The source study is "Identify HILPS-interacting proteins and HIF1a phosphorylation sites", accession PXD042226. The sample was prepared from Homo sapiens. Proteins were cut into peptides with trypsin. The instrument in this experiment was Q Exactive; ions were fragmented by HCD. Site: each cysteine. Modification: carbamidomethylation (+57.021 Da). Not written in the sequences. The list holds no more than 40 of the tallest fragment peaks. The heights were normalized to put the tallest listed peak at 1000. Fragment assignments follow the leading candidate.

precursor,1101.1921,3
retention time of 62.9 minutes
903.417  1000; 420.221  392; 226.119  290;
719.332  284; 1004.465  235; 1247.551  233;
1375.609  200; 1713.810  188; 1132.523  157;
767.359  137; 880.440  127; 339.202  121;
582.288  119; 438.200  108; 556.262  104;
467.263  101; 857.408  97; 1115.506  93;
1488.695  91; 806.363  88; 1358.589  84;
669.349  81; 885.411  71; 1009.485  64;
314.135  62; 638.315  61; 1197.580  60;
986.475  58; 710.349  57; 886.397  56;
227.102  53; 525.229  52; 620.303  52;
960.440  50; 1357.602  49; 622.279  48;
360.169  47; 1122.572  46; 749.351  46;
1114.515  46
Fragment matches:
- 420.221: y_4
- 622.279: y_6
- 719.332: y_7
- 360.169: y_7++
- 806.363: y_8
- 903.417: y_9
- 1004.465: y_10
- 1132.523: y_11
- 1247.551: y_12
- 1375.609: y_13
- 1488.695: y_14
- 1713.810: y_16
- 857.408: y_16++
- 767.359: b_7
- 880.440: b_8
- 1009.485: b_9
- 1122.572: b_10
- 885.411: y_9-H2O
- 886.397: y_9-NH3
- 1114.515: y_11-H2O
- 1115.506: y_11-NH3
- 1357.602: y_13-H2O
- 1358.589: y_13-NH3
- 749.351: b_7-H2O
- 226.119: PQ internal
- 227.102: EP internal
- 314.135: PES internal
- 339.202: PQI internal
- 438.200: EPNP internal
- 467.263: PQIQ internal
- 525.229: PNPES internal
- 556.262: PESLE internal
- 582.288: PQIQD internal
- 638.315: PNPESL internal
- 669.349: PESLEL internal
- 710.349: PQIQDQ internal
Hits: {"LEPNPESLELSFTMPQIQDQTPSPSDGSTR": 0.98}
Modifications: none
Formula: C140H221N37O53S
Calculated monoisotopic mass: 3300.5456 Da
Mass error: +2.7 ppm
Share of listed intensity explained: 96%
Neutral mass: 3300.554 Da